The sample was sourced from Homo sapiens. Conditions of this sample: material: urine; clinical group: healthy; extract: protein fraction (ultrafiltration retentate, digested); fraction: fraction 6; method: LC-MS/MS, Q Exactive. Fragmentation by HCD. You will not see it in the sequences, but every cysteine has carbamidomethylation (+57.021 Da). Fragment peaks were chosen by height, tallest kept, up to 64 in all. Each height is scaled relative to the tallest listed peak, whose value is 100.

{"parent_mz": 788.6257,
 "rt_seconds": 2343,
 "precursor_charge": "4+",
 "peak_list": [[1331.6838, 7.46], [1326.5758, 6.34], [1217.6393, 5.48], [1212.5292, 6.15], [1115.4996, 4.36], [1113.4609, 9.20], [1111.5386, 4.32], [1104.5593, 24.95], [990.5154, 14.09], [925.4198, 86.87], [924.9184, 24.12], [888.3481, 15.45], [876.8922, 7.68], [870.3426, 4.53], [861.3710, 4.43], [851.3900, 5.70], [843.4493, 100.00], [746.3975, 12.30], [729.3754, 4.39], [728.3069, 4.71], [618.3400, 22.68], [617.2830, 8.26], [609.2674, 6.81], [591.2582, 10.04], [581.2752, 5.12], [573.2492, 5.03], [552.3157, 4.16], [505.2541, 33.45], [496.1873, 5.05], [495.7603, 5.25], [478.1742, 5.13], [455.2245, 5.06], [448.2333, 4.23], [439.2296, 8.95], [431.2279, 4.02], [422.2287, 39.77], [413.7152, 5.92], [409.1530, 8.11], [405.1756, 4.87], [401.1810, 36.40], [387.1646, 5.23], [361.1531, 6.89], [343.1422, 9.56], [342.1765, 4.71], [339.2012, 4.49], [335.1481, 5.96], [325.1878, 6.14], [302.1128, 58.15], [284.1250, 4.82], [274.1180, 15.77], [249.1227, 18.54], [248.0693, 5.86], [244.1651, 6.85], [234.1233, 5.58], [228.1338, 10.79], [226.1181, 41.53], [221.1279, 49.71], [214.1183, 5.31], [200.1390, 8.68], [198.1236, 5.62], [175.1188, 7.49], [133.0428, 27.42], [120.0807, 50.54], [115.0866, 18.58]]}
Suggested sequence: TFCSLPNDKEGSCPQVNINFPQLGLCR
Confidence: 0.99
Modified residues: only the fixed ones
Matched intensity: 63%
Backbone bonds with an ion: 16 of 26
Taxon: Homo sapiens
Precursor neutral mass: 3150.474 Da
Residues whose order the peaks leave open: T1-F2, P6-Q15
Fragment matches:
- y1, 175.1188
- y2, 335.1481
- y3, 448.2333
- y4, 505.2541
- y5, 618.3400
- y6, 746.3975
- y7, 843.4493
- y7++, 422.2287
- y8, 990.5154
- y8++, 495.7603
- y9, 1104.5593
- y10, 1217.6393
- y11, 1331.6838
- b2, 249.1227
- b3, 409.1530
- b4, 496.1873
- b5, 609.2674
- b15++, 861.3710
- y6-NH3, 729.3754
- y7-NH3++, 413.7152
- b4-H2O, 478.1742
- b5-H2O, 591.2582
- a2, 221.1279
- a5, 581.2752
- internal PQ-CO, 198.1236
- internal QV-CO, 200.1390
- internal VN, 214.1183
- internal PQ, 226.1181
- internal QV, 228.1338
- internal CS, 248.0693
- internal LPN, 325.1878
- internal PQL, 339.2012
- internal QVN, 342.1765
- internal CSL-H2O, 343.1422
- internal CSL, 361.1531
- internal PQVN, 439.2296
- internal PNDK, 455.2245
- internal PQVNI, 552.3157
- F immonium, 120.0807
- C(cam) immonium, 133.0428